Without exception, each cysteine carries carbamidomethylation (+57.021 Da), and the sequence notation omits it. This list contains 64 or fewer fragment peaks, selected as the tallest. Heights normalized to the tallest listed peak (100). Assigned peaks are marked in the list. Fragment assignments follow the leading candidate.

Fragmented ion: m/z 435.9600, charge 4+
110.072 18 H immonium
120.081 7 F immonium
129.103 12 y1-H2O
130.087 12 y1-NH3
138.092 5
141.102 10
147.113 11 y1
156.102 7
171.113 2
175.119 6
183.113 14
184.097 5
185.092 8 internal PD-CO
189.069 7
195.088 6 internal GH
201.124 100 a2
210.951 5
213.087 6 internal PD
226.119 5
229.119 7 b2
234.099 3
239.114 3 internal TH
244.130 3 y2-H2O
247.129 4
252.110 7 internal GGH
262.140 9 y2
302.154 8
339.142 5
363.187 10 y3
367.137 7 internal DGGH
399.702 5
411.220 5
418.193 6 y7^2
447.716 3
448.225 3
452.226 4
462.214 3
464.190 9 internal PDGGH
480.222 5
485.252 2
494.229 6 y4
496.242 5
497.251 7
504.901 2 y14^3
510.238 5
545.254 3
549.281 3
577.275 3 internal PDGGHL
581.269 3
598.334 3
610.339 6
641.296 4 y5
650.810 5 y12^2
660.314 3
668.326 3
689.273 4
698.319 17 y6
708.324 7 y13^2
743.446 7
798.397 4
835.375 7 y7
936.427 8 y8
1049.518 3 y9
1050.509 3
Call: DLPDGGHLTHGFMTDK - good
Calculated mass: 1739.7937 Da | Precursor mass error: +9.8 ppm | Share of listed intensity explained: 64% | Protein match: Serine hydroxymethyltransferase, cytosolic (SHMT1, P34896) | Position in protein: 142-157 | Observed mass: 1739.811 Da

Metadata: The biological source of the sample is Homo sapiens. Fragmented using HCD.